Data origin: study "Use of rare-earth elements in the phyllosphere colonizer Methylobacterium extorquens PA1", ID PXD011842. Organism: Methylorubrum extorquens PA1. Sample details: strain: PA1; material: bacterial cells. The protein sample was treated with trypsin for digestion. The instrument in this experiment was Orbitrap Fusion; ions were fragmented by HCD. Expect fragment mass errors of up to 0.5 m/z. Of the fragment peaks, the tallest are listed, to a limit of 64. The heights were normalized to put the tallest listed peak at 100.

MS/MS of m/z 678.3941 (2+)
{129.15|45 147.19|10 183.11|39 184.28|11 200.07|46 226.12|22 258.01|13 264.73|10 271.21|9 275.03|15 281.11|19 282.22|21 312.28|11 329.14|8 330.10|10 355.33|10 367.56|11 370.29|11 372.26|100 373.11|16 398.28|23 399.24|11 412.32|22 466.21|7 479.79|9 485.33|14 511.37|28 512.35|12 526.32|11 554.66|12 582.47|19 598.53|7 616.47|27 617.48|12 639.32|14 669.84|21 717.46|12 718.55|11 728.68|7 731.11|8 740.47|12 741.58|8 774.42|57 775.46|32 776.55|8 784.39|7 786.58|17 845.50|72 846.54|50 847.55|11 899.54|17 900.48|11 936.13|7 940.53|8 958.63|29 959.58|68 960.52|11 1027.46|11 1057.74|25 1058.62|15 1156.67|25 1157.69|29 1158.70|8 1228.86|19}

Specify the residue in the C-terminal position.
R, arginine.

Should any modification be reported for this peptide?
No modifications to list.

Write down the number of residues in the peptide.
Peptide length = 14 residues.

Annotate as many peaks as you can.
616.47 -> y6, 717.46 -> y7, 774.42 -> y8, 845.50 -> y9, 958.63 -> y10, 479.79 -> y10++, 1057.74 -> y11, 1156.67 -> y12, 200.07 -> b2, 398.28 -> b4, 511.37 -> b5, 582.47 -> b6, 639.32 -> b7, 740.47 -> b8, 598.53 -> y6-H2O, 940.53 -> y10-H2O, 183.11 -> b2-NH3, 282.22 -> b3-NH3, 271.21 -> a3, 370.29 -> a4, 512.35 -> b5 iso1, 617.48 -> y6 iso1, 775.46 -> y8 iso1, 846.54 -> y9 iso1, 1058.62 -> y11 iso1

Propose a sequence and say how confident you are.
KAVVLAGTGPVGMR
Estimated confidence: 99%

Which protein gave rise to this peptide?
Methylenetetrahydrofolate dehydrogenase (mtdA, A0A1P8QVR4), residues 122 to 135 (not unique: other genes encoding it, 1).

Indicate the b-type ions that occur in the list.
b2, b4, b5, b6, b7 and b8.

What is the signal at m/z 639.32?
m/z 639.32 corresponds to b7, i.e. the first 7 residues (KAVVLAG), charge 1+.

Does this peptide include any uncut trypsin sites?
Cleavage was missed after K1, for a total of 1.